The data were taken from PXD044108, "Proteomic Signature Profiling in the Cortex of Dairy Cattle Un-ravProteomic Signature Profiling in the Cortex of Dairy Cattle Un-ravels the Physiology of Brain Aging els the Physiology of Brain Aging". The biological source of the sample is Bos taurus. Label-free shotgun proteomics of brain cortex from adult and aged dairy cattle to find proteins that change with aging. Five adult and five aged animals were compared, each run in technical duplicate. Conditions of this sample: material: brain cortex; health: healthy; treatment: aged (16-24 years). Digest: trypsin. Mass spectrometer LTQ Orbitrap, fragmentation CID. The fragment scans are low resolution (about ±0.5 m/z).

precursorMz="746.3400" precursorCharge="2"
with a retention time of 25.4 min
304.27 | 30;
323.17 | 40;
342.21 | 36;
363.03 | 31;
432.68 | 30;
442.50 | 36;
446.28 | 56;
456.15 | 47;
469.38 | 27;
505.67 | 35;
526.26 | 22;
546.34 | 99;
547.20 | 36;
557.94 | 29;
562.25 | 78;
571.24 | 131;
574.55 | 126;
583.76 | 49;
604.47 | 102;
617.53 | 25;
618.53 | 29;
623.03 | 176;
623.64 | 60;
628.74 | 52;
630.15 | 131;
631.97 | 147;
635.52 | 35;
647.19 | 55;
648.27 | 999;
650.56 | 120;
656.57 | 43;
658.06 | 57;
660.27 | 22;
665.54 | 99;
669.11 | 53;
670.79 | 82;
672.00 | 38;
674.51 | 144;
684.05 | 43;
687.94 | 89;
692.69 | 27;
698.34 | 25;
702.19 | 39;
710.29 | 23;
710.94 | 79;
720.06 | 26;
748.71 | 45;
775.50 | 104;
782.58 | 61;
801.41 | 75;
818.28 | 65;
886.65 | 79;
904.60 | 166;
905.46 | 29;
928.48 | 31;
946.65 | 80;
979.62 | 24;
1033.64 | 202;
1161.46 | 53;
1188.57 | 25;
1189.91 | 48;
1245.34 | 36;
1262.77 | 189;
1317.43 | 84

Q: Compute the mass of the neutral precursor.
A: Using (m/z − 1.00728) × 2, the mass is 1490.665 Da.

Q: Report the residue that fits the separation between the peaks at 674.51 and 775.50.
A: The gap is 100.99, which matches threonine (T), residue mass 101.05.

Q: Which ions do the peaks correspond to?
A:
1033.64	y8
1262.77	y10
623.03	y10-H2O++
904.60	y7
631.97	y10++
674.51	y5
775.50	y6
546.34	y4
946.65	b8
886.65	y7-H2O
801.41	b7-NH3
656.57	y5-H2O
442.50	b4-NH3
547.20	y4 iso1
928.48	b8-H2O
304.27	y2
905.46	y7 iso1
1188.57	b10

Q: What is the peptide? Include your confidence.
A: TQTQEETQNQER
ID confidence: 99%
Next best: nothing close

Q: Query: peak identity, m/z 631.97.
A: The ion observed at m/z 631.97 is y10++. It represents the last 10 residues (TQEETQNQER), charge 2+.

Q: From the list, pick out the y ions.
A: y2, y4, y5, y6, y7, y8 and y10.

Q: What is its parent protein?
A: A-kinase anchoring protein 12 (AKAP12, A0A3Q1MSB2), residues 1719 to 1730.